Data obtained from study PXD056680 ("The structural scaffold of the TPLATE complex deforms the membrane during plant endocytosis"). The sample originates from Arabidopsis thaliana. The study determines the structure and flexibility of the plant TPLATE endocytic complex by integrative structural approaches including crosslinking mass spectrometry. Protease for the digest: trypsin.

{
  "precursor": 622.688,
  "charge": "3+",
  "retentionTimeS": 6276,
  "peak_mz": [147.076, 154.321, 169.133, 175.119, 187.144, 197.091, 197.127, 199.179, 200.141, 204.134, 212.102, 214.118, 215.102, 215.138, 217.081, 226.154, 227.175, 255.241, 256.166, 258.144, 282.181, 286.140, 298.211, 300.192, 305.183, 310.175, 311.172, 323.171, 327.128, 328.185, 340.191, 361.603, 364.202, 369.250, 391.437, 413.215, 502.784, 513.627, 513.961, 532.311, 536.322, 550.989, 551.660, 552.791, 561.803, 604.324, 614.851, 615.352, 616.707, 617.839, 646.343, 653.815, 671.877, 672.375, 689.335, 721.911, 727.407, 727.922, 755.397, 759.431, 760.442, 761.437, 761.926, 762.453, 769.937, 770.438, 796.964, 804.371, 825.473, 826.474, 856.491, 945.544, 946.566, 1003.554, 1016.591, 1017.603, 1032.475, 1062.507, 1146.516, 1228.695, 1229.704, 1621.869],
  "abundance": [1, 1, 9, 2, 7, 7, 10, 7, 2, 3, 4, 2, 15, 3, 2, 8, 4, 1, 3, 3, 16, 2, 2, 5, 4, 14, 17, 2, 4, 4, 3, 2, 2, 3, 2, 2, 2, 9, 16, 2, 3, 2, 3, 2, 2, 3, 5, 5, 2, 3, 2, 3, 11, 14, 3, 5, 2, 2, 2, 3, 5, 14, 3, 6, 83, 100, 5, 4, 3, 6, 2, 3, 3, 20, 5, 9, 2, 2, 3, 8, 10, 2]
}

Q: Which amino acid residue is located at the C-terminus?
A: Lysine (K)

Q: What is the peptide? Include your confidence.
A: (ac)-ATIPVNPKPFLNNLTGK
Certainty: 0.99

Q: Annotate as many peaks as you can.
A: 204.134 = y2; 305.183 = y3; 532.311 = y5; 646.343 = y6; 759.431 = y7; 1003.554 = y9; 1228.695 = y11; 614.851 = y11 2+; 671.877 = y12 2+; 769.937 = y14 2+; 513.627 = y14 3+; 826.474 = y15 2+; 215.102 = b2; 328.185 = b3; 258.144 = y5-NH3 2+; 761.437 = y14-NH3 2+; 197.091 = b2-H2O; 310.175 = b3-H2O; 300.192 = a3; 311.172 = internal PVN; 513.961 = y14 3+ M+1; 615.352 = y11 2+ M+1; 672.375 = y12 2+ M+1; 770.438 = y14 2+ M+1; 1229.704 = y11 M+1